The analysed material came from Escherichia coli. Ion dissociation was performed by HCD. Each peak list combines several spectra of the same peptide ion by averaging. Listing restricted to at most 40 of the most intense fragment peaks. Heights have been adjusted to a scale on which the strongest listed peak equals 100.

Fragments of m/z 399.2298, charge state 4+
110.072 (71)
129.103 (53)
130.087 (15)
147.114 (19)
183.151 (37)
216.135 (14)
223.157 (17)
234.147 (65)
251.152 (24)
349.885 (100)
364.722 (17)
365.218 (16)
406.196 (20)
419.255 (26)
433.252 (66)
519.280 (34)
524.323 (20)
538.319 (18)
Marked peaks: immonium H = 110.072, b(7)++ = 433.252, y(2) = 234.147, y(1)-H2O = 129.103, y(5) = 519.280, b(2) = 251.152, y(4) = 406.196, y(1) = 147.114, b(9)++ = 538.319, b(6)++ = 364.722, a(2) = 223.157, b(6)++ iso1 = 365.218, y(1)-NH3 = 130.087, y(2)-H2O = 216.135
Likeliest peptide: HLAHLRHPIIGDSK
Conf.: 0.99
Calculated monoisotopic mass: 1592.8899 Da | Source protein: tRNA pseudouridine synthase C (truC, P0AA41) | Protein positions: 167-180 | Protein's organism: Escherichia coli | Residues the ladder does not order: H1-L2, A3-R6, P8-I9, G11-D12